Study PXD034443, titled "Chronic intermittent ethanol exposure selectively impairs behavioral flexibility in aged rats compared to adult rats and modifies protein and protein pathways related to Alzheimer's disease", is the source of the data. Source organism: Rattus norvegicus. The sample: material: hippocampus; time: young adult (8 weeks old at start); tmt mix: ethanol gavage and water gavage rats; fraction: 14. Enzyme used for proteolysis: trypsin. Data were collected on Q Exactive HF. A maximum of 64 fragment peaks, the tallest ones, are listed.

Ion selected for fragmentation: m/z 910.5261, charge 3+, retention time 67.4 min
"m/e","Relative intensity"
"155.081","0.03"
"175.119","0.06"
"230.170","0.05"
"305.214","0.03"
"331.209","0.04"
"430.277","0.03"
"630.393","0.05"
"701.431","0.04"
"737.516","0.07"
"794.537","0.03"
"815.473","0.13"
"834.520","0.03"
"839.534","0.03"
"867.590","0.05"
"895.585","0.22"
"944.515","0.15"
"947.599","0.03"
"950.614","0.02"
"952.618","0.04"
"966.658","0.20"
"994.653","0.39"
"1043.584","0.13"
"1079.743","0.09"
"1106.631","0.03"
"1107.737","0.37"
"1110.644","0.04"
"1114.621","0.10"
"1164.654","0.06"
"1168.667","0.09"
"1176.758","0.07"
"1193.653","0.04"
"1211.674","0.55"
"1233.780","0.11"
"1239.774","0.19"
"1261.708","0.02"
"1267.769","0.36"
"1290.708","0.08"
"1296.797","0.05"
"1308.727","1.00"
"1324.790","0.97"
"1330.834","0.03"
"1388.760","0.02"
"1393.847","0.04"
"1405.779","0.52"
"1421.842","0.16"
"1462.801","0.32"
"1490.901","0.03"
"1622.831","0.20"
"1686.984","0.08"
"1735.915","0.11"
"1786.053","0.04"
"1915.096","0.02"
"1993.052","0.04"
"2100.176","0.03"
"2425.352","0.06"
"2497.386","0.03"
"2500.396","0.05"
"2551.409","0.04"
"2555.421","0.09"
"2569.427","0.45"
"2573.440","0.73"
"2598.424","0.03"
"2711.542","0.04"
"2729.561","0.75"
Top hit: [+304.2071]-K[+304.2071]GTVLC[+57.0215]GPPPAVENASLVGVR (0.99)
Mass error: +0.4 ppm | Cleavages seen: 18 of 20 | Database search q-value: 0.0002 | Species: Rattus norvegicus | Measured neutral mass: 2728.556 Da | Order taken from the database: S16-L17, G19-V20
Peak labels:
175.119: y1
331.209: y3
430.277: y4
630.393: y6
701.431: y7
815.473: y8
944.515: y9
1043.584: y10
1114.621: y11
1211.674: y12
1308.727: y13
1405.779: y14
1462.801: y15
1622.831: y16
1735.915: y17
1993.052: y20
737.516: b1
794.537: b2
895.585: b3
994.653: b4
1107.737: b5
1267.769: b6
1324.790: b7
1421.842: b8
1686.984: b11
1786.053: b12
1915.096: b13
2100.176: b15
1193.653: y12-H2O
1290.708: y13-H2O
1388.760: y14-NH3
867.590: a3
966.658: a4
1079.743: a5
1239.774: a6
1296.797: a7
1393.847: a8
2729.561: precursor
155.081: int(GP)
305.214: cleaved tag